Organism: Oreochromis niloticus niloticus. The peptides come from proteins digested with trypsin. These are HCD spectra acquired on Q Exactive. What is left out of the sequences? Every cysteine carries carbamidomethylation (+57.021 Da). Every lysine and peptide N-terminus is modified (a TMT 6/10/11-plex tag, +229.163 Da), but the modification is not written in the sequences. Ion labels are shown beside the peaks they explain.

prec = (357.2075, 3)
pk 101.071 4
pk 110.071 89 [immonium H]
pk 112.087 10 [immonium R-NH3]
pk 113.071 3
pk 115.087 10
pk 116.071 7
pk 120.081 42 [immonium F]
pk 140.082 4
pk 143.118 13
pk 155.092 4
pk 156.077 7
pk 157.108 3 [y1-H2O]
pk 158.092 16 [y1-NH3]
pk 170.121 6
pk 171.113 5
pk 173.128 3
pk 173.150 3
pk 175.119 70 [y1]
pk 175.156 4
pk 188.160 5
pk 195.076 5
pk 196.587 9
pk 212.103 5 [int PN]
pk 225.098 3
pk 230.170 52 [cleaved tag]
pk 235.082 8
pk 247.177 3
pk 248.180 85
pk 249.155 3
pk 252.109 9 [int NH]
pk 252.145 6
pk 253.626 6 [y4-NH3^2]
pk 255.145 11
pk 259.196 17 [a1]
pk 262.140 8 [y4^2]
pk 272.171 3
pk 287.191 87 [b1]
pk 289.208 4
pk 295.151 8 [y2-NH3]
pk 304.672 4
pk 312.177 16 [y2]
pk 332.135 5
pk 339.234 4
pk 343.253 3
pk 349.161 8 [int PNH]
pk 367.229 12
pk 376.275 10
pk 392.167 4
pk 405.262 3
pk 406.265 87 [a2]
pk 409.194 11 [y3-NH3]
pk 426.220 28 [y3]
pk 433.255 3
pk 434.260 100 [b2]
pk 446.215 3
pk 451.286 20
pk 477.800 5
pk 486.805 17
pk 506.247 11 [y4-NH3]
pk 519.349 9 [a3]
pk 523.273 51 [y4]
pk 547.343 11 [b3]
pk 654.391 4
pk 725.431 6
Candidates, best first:
1. GFIPNHR (prob. 99%)
Modified residues: only the fixed ones | Molecular formula: C46[13C]4H77N14[15N]O11 | Calculated mass: 1068.6032 Da | Share of listed intensity explained: 70% | Cleavages seen: 6 of 6 | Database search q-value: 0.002 | Source protein: Fibrillin-1 (FBN1, A0A669B268) | Location: 241-247 | Precursor neutral mass: 1068.601 Da